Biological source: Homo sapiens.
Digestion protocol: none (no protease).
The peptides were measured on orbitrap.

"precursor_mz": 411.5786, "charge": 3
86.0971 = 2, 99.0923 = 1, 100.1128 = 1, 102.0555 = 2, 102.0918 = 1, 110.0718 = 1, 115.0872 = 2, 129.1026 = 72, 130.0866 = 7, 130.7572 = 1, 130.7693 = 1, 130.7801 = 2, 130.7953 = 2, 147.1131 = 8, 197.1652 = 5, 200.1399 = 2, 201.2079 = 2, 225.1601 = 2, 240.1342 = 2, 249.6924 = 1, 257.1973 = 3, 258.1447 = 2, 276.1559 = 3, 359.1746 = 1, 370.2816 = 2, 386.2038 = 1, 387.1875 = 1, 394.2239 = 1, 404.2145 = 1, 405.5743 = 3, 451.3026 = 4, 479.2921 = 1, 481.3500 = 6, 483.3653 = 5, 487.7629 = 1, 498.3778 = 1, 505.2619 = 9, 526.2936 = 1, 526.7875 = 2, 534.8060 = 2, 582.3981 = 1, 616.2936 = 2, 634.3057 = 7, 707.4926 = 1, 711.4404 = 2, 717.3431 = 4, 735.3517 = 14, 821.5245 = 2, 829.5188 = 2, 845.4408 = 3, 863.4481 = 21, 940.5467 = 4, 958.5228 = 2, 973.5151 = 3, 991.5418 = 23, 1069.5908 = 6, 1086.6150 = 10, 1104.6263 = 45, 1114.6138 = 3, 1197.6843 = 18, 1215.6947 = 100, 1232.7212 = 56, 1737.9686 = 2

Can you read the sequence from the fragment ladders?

Neutral mass 1231.714 Da (precursor m/z 411.5786, 3+).

Starting from water plus a proton (19.018), the y series reads from the C-terminus:
y1 147.1131: +128.0953 = K
y2 276.1559: +129.0428 = E
y3 404.2145: +128.0586 = Q
y4 505.2619: +101.0474 = T
y5 634.3057: +129.0438 = E
y6 735.3517: +101.0460 = T
y7 863.4481: +128.0964 = K
y8 991.5418: +128.0937 = K
y9 1104.6263: +113.0845 = L/I
From the last y ion up to MH+: 128.09 = K

The b-ion series, read from the N-terminus, with a start of 1.007 (one proton):
b 370.2816: +369.2743 = residues left unassigned
b 498.3778: +128.0962 = K
b 829.5188: +331.1410 = residues left unassigned
b 1086.6150: +257.0962 = possibly E + Q
From the end of the b ladder to the whole peptide (MH+, less water): 128.10 = K

KLKKTETQEK is the matched peptide, and its calculated mass is 1231.714 Da. The masses do not tell L from I, so that choice is not read from the ladders.

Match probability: 0.99
Peak identities: 129.1026 -> y1-H2O; 1232.7212 -> parent; 1104.6263 -> y9; 991.5418 -> y8; 863.4481 -> y7; 735.3517 -> y6; 1086.6150 -> b9; 505.2619 -> y4; 147.1131 -> y1; 130.0866 -> y1-NH3; 634.3057 -> y5; 1069.5908 -> b9-NH3; 481.3500 -> b4-NH3; 717.3431 -> y6-H2O; 940.5467 -> b8-NH3; 257.1973 -> internal KK; 845.4408 -> y7-H2O; 405.5743 -> parent-H2O+++; 276.1559 -> y2; 711.4404 -> b6-NH3; 829.5188 -> b7; 225.1601 -> b2-NH3; 102.0555 -> imm. E; 258.1447 -> y2-H2O; 370.2816 -> b3; 86.0971 -> imm. L/I; 616.2936 -> y5-H2O; 534.8060 -> b9-H2O++; 479.2921 -> b8++; 498.3778 -> b4; 249.6924 -> b4++; 487.7629 -> y8-NH3++; 359.1746 -> y6-H2O++; 387.1875 -> y3-NH3; 404.2145 -> y3; 582.3981 -> b5-NH3; 386.2038 -> y3-H2O